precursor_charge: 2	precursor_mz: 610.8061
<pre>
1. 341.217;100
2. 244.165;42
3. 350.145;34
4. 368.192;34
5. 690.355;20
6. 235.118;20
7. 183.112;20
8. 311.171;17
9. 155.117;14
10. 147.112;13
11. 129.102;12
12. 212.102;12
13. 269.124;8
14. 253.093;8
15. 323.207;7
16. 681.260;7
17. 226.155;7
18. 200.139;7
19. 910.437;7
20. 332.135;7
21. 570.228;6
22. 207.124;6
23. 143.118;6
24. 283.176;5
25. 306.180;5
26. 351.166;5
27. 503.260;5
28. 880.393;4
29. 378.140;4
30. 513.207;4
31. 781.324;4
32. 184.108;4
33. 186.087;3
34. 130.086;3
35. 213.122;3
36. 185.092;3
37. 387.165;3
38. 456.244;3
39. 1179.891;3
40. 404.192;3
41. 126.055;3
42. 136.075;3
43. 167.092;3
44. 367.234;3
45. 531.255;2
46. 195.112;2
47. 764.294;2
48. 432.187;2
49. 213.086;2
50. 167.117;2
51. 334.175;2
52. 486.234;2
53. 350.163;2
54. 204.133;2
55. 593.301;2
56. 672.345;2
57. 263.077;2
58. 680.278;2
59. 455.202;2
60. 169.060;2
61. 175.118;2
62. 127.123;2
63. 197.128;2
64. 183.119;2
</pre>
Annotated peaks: y1-H2O 129.102, y1-NH3 130.086, immonium Y 136.075, y1 147.112, a2 155.117, int. PP-CO 167.117, b2 183.112, int. DP-CO 185.092, int. GQ 186.087, int. PP 195.112, int. PH-CO 207.124, int. DP 213.086, y2-H2O 226.155, int. PH 235.118, y2 244.165, int. HD 253.093, a3 283.176, b3 311.171, y3-H2O 323.207, y3 341.217, int. PHD 350.145, b4-NH3 351.166, b4 368.192, b8-NH3++ 432.187, int. GYPH 455.202, y4 456.244, a5 503.260, int. YPHD 513.207, b5 531.255, y5 593.301, y6-H2O 672.345, y6 690.355, b8 880.393, y8 910.437
Best candidate: (+26)-VGQGYPHDPPK
Match probability: 0.90
Could also be: n/a
Modified residues: an acetaldehyde adduct on the N-terminus; Calculated monoisotopic mass: 1219.5986 Da; Precursor mass error: -0.8 ppm; Explained intensity: 79%; Bonds covered: 9 of 10; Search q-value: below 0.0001; From protein: NEDD8-conjugating enzyme Ubc12 (UBE2M, P61081); Residues: 82-92; Organism: Homo sapiens; Measured neutral mass: 1219.598 Da

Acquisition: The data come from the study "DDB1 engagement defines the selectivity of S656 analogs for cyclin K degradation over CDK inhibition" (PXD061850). The sample analysed here came from Homo sapiens. Proteolysis was carried out with trypsin. These are HCD spectra acquired on Q Exactive HF.